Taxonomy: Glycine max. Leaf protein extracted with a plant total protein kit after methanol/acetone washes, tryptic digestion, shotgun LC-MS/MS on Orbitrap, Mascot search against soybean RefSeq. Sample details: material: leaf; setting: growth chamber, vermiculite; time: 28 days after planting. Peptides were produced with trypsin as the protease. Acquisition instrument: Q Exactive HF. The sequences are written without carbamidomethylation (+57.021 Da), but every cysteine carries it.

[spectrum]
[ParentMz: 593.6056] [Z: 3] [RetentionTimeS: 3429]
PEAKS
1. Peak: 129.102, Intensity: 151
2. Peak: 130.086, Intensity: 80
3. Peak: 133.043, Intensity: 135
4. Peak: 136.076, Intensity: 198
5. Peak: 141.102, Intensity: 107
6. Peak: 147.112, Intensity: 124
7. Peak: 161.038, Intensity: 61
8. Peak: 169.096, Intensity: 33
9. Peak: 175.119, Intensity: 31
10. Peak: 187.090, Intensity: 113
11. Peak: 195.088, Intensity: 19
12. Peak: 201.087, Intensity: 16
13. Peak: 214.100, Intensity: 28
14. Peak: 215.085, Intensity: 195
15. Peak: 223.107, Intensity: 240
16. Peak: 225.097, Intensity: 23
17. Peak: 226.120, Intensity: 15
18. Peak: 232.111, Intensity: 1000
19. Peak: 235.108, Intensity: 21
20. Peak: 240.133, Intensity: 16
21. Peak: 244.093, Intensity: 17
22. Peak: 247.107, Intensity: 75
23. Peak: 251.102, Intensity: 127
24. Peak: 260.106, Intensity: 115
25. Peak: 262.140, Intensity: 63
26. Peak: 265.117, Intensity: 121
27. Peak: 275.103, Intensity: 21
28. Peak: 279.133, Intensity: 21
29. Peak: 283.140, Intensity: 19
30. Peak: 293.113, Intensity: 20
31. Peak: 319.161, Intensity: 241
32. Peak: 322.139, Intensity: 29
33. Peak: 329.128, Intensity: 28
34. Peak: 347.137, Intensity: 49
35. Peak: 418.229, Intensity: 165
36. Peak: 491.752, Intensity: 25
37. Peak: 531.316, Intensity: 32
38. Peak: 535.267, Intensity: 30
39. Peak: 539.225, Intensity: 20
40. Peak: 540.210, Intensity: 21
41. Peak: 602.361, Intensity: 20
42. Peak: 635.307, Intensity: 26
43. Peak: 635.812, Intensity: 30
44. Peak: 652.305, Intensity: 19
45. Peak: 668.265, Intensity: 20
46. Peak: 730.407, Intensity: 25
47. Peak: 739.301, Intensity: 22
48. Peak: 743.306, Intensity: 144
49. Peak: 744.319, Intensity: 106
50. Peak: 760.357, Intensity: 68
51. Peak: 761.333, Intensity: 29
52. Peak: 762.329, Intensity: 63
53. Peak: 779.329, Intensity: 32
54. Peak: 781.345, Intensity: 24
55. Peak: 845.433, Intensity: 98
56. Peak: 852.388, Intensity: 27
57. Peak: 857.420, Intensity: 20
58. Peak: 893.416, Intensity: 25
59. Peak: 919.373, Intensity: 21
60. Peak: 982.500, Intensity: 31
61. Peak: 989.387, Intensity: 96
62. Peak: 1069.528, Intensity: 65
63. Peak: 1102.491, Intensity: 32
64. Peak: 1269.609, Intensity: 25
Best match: CVSYAESHDQAIVGDK
Conf.: 99%
Calculated monoisotopic mass: 1777.7941 Da
Error: +0.5 ppm
Cleavages seen: 12 of 15
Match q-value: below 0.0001
Assigned peaks: 129.102 (y1-H2O); 130.086 (y1-NH3); 133.043 (a1); 136.076 (imm. Y); 147.112 (y1); 201.087 (internal AE); 223.107 (internal SY-CO); 225.097 (internal SH); 232.111 (a2); 235.108 (internal YA); 244.093 (internal DQ); 251.102 (internal SY); 260.106 (b2); 262.140 (y2); 319.161 (y3); 322.139 (internal SYA); 329.128 (b3-H2O); 347.137 (b3); 418.229 (y4); 491.752 (y9++); 531.316 (y5); 535.267 (y10++); 635.307 (y12++); 635.812 (y12++ isotope); 730.407 (y7); 760.357 (y14++); 845.433 (y8); 982.500 (y9); 1069.528 (y10); 1269.609 (y12)